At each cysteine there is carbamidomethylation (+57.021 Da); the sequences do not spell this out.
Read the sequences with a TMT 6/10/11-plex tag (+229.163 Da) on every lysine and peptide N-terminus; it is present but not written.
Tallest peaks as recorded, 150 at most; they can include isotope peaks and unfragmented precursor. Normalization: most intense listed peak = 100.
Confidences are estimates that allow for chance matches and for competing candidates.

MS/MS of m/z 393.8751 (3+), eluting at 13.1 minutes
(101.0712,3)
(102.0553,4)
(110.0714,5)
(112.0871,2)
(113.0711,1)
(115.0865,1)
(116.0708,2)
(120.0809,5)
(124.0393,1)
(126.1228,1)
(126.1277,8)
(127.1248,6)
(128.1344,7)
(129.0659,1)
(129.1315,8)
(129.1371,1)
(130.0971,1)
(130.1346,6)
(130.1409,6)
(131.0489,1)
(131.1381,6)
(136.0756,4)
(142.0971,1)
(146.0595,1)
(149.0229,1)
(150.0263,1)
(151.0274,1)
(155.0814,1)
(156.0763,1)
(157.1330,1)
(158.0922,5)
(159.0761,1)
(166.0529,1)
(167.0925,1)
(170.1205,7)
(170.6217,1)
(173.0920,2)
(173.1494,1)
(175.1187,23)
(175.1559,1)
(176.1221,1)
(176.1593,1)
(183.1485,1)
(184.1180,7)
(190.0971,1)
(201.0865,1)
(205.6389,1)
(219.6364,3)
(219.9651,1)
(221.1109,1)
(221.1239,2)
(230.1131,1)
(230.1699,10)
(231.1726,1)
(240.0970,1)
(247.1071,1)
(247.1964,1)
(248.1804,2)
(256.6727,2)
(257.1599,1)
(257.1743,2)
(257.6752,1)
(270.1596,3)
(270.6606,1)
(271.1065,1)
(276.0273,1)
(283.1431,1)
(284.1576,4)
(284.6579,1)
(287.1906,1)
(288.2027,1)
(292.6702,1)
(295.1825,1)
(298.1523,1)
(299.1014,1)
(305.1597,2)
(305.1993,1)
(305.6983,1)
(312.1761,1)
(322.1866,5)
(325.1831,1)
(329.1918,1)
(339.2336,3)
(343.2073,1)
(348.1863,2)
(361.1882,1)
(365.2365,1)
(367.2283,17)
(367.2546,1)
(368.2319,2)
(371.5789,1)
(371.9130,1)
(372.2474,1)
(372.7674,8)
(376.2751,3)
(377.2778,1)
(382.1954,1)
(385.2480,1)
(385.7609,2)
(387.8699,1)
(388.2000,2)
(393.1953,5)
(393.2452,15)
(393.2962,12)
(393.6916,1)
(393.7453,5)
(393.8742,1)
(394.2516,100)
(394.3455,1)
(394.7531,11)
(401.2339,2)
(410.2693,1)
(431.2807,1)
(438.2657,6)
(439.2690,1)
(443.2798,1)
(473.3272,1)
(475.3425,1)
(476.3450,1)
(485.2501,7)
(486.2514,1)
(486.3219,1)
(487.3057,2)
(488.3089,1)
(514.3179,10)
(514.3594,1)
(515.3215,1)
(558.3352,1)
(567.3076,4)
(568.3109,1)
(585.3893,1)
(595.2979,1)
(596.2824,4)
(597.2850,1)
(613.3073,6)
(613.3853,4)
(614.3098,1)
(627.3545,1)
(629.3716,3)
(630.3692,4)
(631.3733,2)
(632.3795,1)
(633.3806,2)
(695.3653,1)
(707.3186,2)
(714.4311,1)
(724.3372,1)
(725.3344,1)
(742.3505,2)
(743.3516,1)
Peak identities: 175.12 (y1) | 322.19 (y2) | 485.25 (y3) | 613.31 (y4) | 742.35 (y5) | 367.23 (b1) | 184.12 (b1++) | 438.27 (b2) | 219.64 (b2++) | 567.31 (b3) | 284.16 (b3++) | 695.37 (b4) | 348.19 (b4++) | 158.09 (y1-NH3) | 305.16 (y2-NH3) | 595.30 (y4-H2O) | 596.28 (y4-NH3) | 724.34 (y5-H2O) | 339.23 (a1) | 410.27 (a2) | 387.87 (prec-H2O+++) | 388.20 (prec-NH3+++) | 393.87 (prec+++) | 173.09 (internal-AE-CO) | 201.09 (internal-AE) | 101.07 (Imm-Q) | 102.06 (Imm-E) | 110.07 (Imm-H) | 112.09 (Imm-R-NH3) | 120.08 (Imm-F) | 136.08 (Imm-Y) | 230.17 (cleaved tag) | 126.12 (tag reporter) | 126.13 (tag reporter) | 127.12 (tag reporter) | 128.13 (tag reporter) | 129.13 (tag reporter) | 129.14 (tag reporter) | 130.13 (tag reporter) | 130.14 (tag reporter) | 131.14 (tag reporter) | 176.12 (y1 iso1) | 231.17 (cleaved tag iso1) | 284.66 (b3++ iso1) | 368.23 (b1 iso1) | 439.27 (b2 iso1) | 486.25 (y3 iso1) | 568.31 (b3 iso1) | 597.29 (y4-NH3 iso1) | 614.31 (y4 iso1) | 725.33 (y5-H2O iso1) | 743.35 (y5 iso1)
Rank 1: HAEQYFR - very strong
PTMs: only the fixed ones; Formula: C51[13C]4H79N14[15N]O14; Theoretical neutral mass: 1178.6035 Da; Precursor mass error: -0.1 ppm; Matched intensity: 43%; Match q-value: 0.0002; Residues whose order the peaks leave open: none

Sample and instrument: Sample origin: Oceanidesulfovibrio marinus. Experimental condition: run type: fraction series; strain: CS1; material: cells. The digesting enzyme was trypsin. Data were collected with HCD fragmentation on Q Exactive Plus.